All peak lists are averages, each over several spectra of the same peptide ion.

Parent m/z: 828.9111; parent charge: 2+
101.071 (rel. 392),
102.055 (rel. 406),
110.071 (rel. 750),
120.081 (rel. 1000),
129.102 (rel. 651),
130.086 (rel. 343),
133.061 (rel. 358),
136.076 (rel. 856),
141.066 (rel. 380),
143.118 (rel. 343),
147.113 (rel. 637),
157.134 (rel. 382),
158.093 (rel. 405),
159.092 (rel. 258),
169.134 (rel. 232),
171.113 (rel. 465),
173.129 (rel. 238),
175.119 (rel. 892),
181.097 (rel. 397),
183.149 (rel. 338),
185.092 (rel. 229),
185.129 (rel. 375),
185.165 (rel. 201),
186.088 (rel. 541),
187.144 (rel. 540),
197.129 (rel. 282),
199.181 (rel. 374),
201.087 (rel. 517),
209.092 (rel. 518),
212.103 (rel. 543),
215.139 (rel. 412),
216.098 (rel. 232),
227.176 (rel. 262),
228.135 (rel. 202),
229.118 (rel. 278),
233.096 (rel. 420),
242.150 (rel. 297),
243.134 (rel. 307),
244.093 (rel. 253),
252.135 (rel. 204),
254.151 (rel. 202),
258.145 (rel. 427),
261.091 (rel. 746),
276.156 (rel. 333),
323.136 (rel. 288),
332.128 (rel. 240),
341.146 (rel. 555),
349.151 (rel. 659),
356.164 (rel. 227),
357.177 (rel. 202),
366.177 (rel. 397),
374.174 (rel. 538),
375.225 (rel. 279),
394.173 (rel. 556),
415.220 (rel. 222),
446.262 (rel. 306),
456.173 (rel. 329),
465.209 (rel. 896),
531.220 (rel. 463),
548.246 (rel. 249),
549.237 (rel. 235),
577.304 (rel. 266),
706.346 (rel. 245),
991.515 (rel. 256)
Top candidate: Q(-17.03)PAN(+0.98)ATVTAIEMAVEK - 99%
Monoisotopic mass: 1655.8076 Da | Intensity explained: 21% | Bond coverage: 8 of 15 | Protein's organism: Escherichia coli
Interpreted peaks: y1 at 147.113; y2 at 276.156; y3 at 375.225; y4 at 446.262; y5 at 577.304; y6 at 706.346; y9 at 991.515; b2 at 209.092; y1-H2O at 129.102; y1-NH3 at 130.086; y2-H2O at 258.145; b6-H2O at 549.237; a2 at 181.097; a3 at 252.135; imm. E at 102.055

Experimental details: Taxonomy: Escherichia coli. The fragments were produced by HCD.